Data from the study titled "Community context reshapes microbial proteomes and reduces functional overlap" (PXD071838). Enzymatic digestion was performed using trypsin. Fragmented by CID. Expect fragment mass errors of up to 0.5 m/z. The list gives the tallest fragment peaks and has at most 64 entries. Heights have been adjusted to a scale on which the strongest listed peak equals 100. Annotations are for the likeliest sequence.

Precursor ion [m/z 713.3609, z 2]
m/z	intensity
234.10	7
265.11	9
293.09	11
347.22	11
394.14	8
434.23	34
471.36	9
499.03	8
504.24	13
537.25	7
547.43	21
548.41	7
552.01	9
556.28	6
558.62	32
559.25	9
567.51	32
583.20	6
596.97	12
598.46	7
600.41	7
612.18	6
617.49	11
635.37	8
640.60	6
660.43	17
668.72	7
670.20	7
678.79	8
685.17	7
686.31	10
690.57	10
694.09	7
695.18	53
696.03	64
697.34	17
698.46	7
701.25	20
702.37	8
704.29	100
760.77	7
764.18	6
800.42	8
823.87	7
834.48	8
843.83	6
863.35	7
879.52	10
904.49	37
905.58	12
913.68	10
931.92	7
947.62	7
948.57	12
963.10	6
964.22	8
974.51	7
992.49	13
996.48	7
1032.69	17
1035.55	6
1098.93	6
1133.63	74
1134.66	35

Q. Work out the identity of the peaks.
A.
234.10,y(2)
265.11,a(2)
293.09,b(2)
347.22,y(3)
394.14,b(3)
434.23,y(4)
504.24,b(4)-H2O
547.43,y(5)
548.41,y(5) M+1
567.51,y(10)++
660.43,y(6)
704.29,precursor-H2O++
904.49,y(8)
905.58,y(8) M+1
974.51,b(8)-H2O
992.49,b(8)
1032.69,y(9)
1133.63,y(10)
1134.66,y(10) M+1

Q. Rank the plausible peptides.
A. YETQDEILSISK
Confidence: almost certain, 99%

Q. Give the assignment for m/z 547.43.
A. m/z 547.43, ion y(5), the last 5 residues (LSISK), charge 1+.

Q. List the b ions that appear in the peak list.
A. b2, b3 and b8.